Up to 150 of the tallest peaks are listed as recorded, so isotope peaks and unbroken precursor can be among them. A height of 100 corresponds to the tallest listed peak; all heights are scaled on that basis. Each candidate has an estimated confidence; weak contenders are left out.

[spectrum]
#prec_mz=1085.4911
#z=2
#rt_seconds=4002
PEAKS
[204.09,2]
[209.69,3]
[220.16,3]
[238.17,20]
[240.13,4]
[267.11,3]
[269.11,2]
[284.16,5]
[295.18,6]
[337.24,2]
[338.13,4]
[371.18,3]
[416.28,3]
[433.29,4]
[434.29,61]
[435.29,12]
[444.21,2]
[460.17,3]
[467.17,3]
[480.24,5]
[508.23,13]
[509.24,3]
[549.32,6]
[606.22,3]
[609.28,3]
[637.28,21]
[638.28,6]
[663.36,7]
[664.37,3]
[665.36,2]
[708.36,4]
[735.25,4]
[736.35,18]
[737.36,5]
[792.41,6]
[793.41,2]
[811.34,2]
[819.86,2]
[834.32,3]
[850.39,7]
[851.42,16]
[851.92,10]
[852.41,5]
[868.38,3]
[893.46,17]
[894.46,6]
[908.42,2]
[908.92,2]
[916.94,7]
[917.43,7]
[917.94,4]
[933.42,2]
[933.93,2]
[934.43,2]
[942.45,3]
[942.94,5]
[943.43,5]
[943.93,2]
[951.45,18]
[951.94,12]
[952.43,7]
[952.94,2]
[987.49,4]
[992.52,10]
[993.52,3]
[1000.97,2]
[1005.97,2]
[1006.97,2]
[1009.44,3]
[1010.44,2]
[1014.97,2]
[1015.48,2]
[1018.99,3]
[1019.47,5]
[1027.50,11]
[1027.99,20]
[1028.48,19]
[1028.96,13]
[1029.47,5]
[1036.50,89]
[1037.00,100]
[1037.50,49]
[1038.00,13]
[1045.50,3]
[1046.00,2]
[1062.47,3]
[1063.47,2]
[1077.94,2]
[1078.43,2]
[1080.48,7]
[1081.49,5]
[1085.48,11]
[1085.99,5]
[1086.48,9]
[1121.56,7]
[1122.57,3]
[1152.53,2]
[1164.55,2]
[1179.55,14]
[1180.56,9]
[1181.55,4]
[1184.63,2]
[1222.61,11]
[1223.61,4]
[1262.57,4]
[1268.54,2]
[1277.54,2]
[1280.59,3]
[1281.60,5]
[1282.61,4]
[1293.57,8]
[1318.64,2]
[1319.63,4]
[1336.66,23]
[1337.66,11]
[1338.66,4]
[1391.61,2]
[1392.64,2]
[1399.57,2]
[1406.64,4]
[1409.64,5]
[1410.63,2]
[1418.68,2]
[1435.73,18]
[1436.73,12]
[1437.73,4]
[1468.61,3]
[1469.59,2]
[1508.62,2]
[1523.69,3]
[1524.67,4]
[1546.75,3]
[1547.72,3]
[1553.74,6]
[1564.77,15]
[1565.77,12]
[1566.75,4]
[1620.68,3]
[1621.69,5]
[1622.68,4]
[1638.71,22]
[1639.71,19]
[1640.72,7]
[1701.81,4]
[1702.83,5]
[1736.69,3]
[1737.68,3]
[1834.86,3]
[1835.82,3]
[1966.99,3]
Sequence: AVS(+79.97)MHEVNTEVTENDPVSK(+4.03)
How sure: 99%
Modifications: phosphorylation on S3 and a SILAC label on K19 | Monoisotopic mass: 2168.9599 Da | Mass error: +3.6 ppm | Explained intensity: 69% | Bonds covered: 15 of 18 | Protein match: Sodium/calcium exchanger 1 (SLC8A1, P32418) | Residues: 390-408 | Protein's organism: Homo sapiens | Neutral mass: 2168.968 Da
Annotation: 238.17 y2+, 337.24 y3+, 434.29 y4+, 549.32 y5+, 663.36 y6+, 792.41 y7+, 893.46 y8+, 992.52 y9+, 1121.56 y10+, 1222.61 y11+, 1336.66 y12+, 1435.73 y13+, 1564.77 y14+, 851.42 y15++, 916.94 y16++, 606.22 b5+, 735.25 b6+, 1277.54 b11+, 811.34 b14++, 1736.69 b15+, 220.16 y2-H2O+, 416.28 y4-H2O+, 1318.64 y12-H2O+, 1319.63 y12-NH3+, 1546.75 y14-H2O+, 908.42 y16-NH3++, 240.13 b3-H3PO4+, 371.18 b4-H3PO4+, 508.23 b5-H3PO4+, 637.28 b6-H3PO4+, 736.35 b7-H3PO4+, 850.39 b8-H3PO4+, 1080.48 b10-H3PO4+, 1179.55 b11-H3PO4+, 1280.59 b12-H3PO4+, 1409.64 b13-H3PO4+, 1523.69 b14-H3PO4+, 1638.71 b15-H3PO4+, 819.86 b15-H3PO4++, 868.38 b16-H3PO4++, 1036.50 precursor-H3PO4++, 267.11 HE internal, 269.11 MH internal, 284.16 PVS internal, 444.21 EVNT internal, 460.17 TEND internal, 435.29 y4+ isotope, 509.24 b5-H3PO4+ isotope, 638.28 b6-H3PO4+ isotope, 664.37 y6+ isotope, 793.41 y7+ isotope, 851.92 y15++ isotope, 894.46 y8+ isotope, 908.92 y16-NH3++ isotope, 917.43 y16++ isotope, 917.94 y16++ 2nd isotope, 993.52 y9+ isotope, 1037.00 precursor-H3PO4++ isotope, 1037.50 precursor-H3PO4++ 2nd isotope, 1038.00 precursor-H3PO4++ 3rd isotope, 1122.57 y10+ isotope, 1180.56 b11-H3PO4+ isotope, 1223.61 y11+ isotope, 1337.66 y12+ isotope, 1338.66 y12+ 2nd isotope, 1436.73 y13+ isotope, 1437.73 y13+ 2nd isotope, 1565.77 y14+ isotope, 1639.71 b15-H3PO4+ isotope, 1640.72 b15-H3PO4+ 2nd isotope

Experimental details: Taxonomy: Homo sapiens. Sample conditions: strain: Jurkat (CD22BBz CAR clone) co-incubated with NALM6; material: cells; time: 15 min co-incubation; extract: phosphopeptides (TiO2 and Fe-NTA enrichment); fraction: high pH fraction 11. The protease here was trypsin. The instrument was Q Exactive HF-X, and the fragmentation method was HCD.